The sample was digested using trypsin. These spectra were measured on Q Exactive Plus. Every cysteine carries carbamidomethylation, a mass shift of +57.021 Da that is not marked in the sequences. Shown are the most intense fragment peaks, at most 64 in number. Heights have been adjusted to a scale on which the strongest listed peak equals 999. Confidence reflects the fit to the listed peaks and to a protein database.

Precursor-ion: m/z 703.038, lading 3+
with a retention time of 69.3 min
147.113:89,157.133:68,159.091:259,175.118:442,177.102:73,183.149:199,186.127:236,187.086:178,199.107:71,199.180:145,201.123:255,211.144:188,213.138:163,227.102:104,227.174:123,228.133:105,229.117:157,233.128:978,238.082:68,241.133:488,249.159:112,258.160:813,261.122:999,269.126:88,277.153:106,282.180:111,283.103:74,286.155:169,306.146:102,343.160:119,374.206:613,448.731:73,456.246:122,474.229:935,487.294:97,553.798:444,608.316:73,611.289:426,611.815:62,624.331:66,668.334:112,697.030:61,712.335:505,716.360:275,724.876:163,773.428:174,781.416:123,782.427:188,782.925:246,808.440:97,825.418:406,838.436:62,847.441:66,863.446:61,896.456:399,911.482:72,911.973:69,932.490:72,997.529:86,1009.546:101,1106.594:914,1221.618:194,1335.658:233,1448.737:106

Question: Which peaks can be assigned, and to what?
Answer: y1 +R 175.118; y4 +PSD 474.229; y5 +H 611.289; y5²⁺ 306.146; y6 +T 712.335; y7 +L 825.418; y8 +A 896.456; y8²⁺ 448.731; y9 +L 1009.546; y10 +P 1106.594; y10²⁺ 553.798; y11 +D 1221.618; y12 +N 1335.658; y12²⁺ 668.334; y13 +L 1448.737; y13²⁺ 724.876; y14²⁺ +L 781.416; y16²⁺ +PY 911.482; b2 +WV 286.155; y13-NH3²⁺ 716.360; b14-H2O²⁺ 808.440; a2 258.160; precursor-H2O³⁺ 697.030; int. PL-CO 183.149; int. LL-CO 199.180; int. PL 211.144; int. LL 227.174; int. LN 228.133; int. PY-CO 233.128; int. YL-CO 249.159; int. PY 261.122; int. YL 277.153; int. PLA 282.180; int. LND 343.160; int. PYL 374.206; int. LLND 456.246; int. PYLL 487.294; immonium W 159.091

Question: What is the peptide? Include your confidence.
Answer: WVPYLLNDPLALTHPSDR, probability 99%

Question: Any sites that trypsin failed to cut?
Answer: No, none.

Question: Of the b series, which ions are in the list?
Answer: b2.

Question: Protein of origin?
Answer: Saccharopine dehydrogenase NADP binding domain-containing protein (PHATRDRAFT_41409, B7GE54), residues 1251 to 1268.

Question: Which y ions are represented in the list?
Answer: y1, y4, y5, y6, y7, y8, y9, y10, y11, y12, y13, y14 and y16.